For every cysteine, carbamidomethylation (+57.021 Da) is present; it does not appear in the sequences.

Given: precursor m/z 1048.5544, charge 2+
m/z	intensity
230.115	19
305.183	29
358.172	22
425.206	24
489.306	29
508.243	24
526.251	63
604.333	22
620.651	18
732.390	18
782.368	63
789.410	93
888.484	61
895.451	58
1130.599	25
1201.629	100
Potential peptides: {"(pyro)-QAEITQQIAEIVGGADALASK": 0.90}
Mods: cyclisation to pyroglutamate on the N-terminus | Precursor neutral mass: 2095.094 Da
Fragment ions: 305.18 -> y3; 489.31 -> y5; 604.33 -> y6; 732.39 -> y8; 789.41 -> y9; 888.48 -> y10; 1130.60 -> y12; 1201.63 -> y13; 425.21 -> b4; 526.25 -> b5; 782.37 -> b7; 895.45 -> b8; 508.24 -> b5-H2O; 230.12 -> internal-TQ; 358.17 -> internal-TQQ

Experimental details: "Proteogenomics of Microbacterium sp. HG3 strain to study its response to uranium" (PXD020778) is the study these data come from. Sampled organism(s): Microbacterium sp. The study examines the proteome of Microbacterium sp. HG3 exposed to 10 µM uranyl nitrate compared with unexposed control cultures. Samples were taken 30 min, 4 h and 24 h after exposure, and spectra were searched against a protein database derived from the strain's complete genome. Experimental condition: strain: HG3. Proteolysis: trypsin. Source instrument: Q Exactive HF.